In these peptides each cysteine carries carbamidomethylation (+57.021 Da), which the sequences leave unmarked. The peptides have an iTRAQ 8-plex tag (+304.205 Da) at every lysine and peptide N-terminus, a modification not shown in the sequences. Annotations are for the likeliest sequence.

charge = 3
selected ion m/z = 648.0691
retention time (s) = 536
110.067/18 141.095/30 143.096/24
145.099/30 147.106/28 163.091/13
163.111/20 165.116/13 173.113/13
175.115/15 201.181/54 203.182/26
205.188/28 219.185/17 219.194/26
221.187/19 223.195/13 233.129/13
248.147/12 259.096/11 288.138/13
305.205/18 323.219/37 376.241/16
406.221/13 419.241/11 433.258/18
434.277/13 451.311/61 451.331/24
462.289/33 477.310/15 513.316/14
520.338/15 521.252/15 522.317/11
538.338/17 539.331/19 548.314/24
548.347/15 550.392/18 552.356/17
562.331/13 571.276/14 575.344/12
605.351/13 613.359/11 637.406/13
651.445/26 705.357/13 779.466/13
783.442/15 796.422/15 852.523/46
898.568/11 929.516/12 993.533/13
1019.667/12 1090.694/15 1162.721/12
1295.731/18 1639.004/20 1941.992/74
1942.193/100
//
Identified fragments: y1 +K 451.311; y2 +T 552.356; y3 +V 651.445; y8 1090.694; b2 +KD 852.523; b3^2 +A 462.289; b5^2 +PG 539.331; precursor 1942.193
Interpretation: KDAPGLTVTK (confident, 99%)
Modified residues: only the fixed ones | Elemental formula: C66[13C]21H152N21[15N]3O24 | Intensity explained: 24% | Bond coverage: 6 of 9 | Observed mass: 1941.185 Da | Stretches of unproven order: K1-D2, P4-G5, L6-T7

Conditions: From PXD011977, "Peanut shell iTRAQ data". Source species: Arachis hypogaea. The sample: run type: fraction series; material: shell; extract: high-pH reversed-phase peptide fraction; itraq channels: mixed treatment conditions. Enzyme: trypsin. The instrument was TripleTOF 5600.